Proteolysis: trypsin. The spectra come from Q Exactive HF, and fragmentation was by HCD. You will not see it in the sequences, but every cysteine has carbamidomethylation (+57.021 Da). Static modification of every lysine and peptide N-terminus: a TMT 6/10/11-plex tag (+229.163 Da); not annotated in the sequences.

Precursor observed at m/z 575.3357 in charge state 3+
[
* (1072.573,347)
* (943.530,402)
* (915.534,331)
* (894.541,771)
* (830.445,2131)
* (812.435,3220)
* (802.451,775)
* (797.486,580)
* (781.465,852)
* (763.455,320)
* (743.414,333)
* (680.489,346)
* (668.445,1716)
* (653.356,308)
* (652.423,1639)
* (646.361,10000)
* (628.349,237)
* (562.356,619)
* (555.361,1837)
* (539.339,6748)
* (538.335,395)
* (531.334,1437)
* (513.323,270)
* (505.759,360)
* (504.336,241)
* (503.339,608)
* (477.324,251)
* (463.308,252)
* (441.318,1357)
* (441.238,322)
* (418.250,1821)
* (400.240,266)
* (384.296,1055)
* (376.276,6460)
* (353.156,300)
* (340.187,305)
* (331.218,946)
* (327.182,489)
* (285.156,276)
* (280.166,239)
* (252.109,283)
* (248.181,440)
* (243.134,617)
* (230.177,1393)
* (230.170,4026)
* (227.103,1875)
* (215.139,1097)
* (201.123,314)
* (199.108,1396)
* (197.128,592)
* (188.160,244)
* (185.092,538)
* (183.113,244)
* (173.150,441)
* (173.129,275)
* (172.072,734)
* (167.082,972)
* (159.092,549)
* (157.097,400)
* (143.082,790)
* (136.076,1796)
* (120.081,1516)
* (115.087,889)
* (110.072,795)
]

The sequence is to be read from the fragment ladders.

Neutral precursor mass: 1722.985 Da, from m/z 575.3357 at charge 3+.

y ladder, starting at 19.018 for water plus a proton, read from the C-terminus:
y1 376.276: +357.258 = K(+229.16)
y2 539.339: +163.063 = Y
y3 652.423: +113.084 = L/I
y4 781.465: +129.042 = E
Intact peptide (MH+) less the final y ion: 942.53 = unidentified residues

b series | from N-terminus | start H+ (1.007):
b1 331.218: +330.211 = T with the terminal +229.16
b2 418.250: +87.032 = S
b3 531.334: +113.084 = L/I
b4 646.361: +115.027 = D
b5 743.414: +97.053 = P
b6 830.445: +87.031 = S
b7 943.530: +113.085 = L/I
b8 1072.573: +129.043 = E
From the last b ion up to MH+ less water: 633.41 = unidentified residues

The match is the peptide TSLDPSLEIYK. Its calculated mass is 1722.981 Da. Caveat: nothing in these steps tells L from I.

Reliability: very strong
Assigned peaks: immonium Y = 136.076; int PS-CO = 157.097; int PS-H2O = 167.082; int SL-CO = 173.129; int SL-H2O = 183.113; int PS = 185.092; int SL = 201.123; int LE-CO = 215.139; cleaved tag = 230.170; int LE = 243.134; b(1) = 331.218; y(1) = 376.276; b(2)-H2O = 400.240; b(2) = 418.250; a(3) = 503.339; b(3)-H2O = 513.323; b(3) = 531.334; y(2) = 539.339; b(4)-H2O = 628.349; b(4) = 646.361; y(3) = 652.423; b(5) = 743.414; y(4)-H2O = 763.455; y(4) = 781.465; a(6) = 802.451; b(6)-H2O = 812.435; b(6) = 830.445; a(7) = 915.534; b(7) = 943.530; b(8) = 1072.573